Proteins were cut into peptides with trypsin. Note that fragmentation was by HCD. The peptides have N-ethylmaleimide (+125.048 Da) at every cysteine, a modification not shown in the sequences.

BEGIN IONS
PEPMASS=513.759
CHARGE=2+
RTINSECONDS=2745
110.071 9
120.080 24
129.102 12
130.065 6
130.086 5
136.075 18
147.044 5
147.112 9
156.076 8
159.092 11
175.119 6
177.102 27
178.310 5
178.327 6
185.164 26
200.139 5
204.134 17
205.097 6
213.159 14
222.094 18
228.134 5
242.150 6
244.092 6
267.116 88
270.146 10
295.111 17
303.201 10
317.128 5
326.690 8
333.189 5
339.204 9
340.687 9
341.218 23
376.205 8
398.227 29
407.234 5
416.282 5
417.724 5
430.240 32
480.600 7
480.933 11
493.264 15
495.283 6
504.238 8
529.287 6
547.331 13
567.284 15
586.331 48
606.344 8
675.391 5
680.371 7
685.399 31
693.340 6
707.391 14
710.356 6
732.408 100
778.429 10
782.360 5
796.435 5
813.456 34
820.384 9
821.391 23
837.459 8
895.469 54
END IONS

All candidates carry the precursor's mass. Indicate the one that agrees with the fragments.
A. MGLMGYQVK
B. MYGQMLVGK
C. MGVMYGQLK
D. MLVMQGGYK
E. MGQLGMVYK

B (MYGQMLVGK).

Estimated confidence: confident, 99%
Fragment assignments: [(129.102, "y1-H2O"), (130.086, "y1-NH3"), (136.075, "Y immonium"), (147.112, "y1"), (204.134, "y2"), (267.116, "a2"), (295.111, "b2"), (303.201, "y3"), (317.128, "int(GQM)"), (416.282, "y4"), (547.331, "y5"), (675.391, "y6"), (732.408, "y7"), (895.469, "y8")]